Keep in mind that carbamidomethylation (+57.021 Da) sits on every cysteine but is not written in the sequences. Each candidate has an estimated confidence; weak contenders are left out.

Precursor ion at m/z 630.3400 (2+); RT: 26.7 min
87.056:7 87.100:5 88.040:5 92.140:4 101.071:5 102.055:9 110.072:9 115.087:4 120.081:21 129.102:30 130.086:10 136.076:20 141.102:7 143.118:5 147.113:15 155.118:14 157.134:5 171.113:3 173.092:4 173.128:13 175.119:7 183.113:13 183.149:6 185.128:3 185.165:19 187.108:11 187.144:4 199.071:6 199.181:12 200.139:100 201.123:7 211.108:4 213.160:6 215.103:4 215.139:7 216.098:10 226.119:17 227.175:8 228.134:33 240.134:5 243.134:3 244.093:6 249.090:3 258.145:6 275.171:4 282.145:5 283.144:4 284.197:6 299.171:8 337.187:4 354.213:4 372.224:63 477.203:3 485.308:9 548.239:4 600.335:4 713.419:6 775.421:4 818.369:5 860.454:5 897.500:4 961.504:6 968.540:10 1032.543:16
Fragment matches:
  87.056 a(1)
  88.040 imm(D)
  101.071 imm(Q)
  129.102 y(1)-H2O
  130.086 y(1)-NH3
  147.113 y(1)
  157.134 internal-IA-CO
  173.092 internal-AT
  185.128 internal-IA
  200.139 a(2)
  211.108 b(2)-NH3
  226.119 internal-PQ
  228.134 b(2)
  249.090 internal-TM(ox)
  258.145 y(2)-NH3
  275.171 y(2)
  282.145 b(3)-NH3
  299.171 b(3)
  354.213 y(3)-H2O
  372.224 y(3)
  477.203 internal-TM(ox)LD
  485.308 y(4)
  600.335 y(5)
  713.419 y(6)
  860.454 y(7)
  897.500 y(8)-CH4SO
  961.504 y(8)
  968.540 y(9)-CH4SO
  1032.543 y(9)
Sequence: NIATM(ox)LDIPQK (very high)
Mods: oxidation on M5 | Share of listed intensity explained: 59% | Bond coverage: 9 of 10 | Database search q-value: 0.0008 | Protein's organism: Methanothermobacter thermautotrophicus | Precursor neutral mass: 1258.665 Da

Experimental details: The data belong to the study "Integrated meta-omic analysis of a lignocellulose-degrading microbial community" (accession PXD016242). Sample conditions: organism: SEM1b microbial consortium (Ruminiclostridium thermocellum, Coprothermobacter proteolyticus, Methanothermobacter thermautotrophicus and others); material: cells from culture; medium: spruce cellulose medium; time: 38 h. The enzyme used for digestion was trypsin. The mass spectrometer used was Q Exactive, with HCD as the fragmentation method.